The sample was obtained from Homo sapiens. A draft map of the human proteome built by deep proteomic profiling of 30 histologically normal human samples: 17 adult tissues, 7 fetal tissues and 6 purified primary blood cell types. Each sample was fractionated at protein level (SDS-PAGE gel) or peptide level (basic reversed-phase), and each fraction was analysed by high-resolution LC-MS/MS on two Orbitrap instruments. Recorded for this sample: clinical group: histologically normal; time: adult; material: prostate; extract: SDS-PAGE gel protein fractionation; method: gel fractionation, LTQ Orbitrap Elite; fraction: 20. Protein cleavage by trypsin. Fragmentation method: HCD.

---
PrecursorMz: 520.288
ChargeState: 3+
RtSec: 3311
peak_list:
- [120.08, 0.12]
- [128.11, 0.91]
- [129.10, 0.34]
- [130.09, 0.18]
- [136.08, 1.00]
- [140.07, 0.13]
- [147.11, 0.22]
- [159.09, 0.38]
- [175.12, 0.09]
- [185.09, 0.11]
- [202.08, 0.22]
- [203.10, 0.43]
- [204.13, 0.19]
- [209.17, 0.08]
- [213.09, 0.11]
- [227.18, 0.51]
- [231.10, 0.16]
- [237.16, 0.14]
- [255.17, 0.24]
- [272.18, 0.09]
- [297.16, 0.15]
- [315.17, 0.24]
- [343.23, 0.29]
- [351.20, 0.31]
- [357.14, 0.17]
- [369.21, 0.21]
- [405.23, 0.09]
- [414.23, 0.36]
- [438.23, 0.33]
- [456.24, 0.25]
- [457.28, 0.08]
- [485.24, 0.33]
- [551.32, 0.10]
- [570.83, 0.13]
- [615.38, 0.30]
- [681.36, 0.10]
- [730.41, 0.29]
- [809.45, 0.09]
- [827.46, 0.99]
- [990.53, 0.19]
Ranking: {"(ac)-LVNSLYPDGSKPVK": "high"}
PTMs: acetylation on the N-terminus; Monoisotopic mass: 1557.8403 Da; Share of listed intensity explained: 81%; Stretches of unproven order: L1-V2, G9-K11, P12-V13
Ion assignments: 128.11: a1 | 129.10: y1-H2O | 130.09: y1-NH3 | 136.08: Imm-Y | 147.11: y1 | 185.09: int. PD-CO | 202.08: int. NS | 213.09: int. PD | 227.18: a2 | 237.16: b2-H2O | 255.17: b2 | 297.16: int. NSL-H2O | 315.17: int. NSL | 343.23: y3 | 351.20: b3-H2O | 357.14: int. PDGS | 369.21: b3 | 405.23: y8-H2O²⁺ | 414.23: y8²⁺ | 438.23: b4-H2O | 456.24: b4 | 485.24: int. PDGSK | 551.32: b5-H2O | 615.38: y6 | 730.41: y7 | 809.45: y8-H2O | 827.46: y8 | 990.53: y9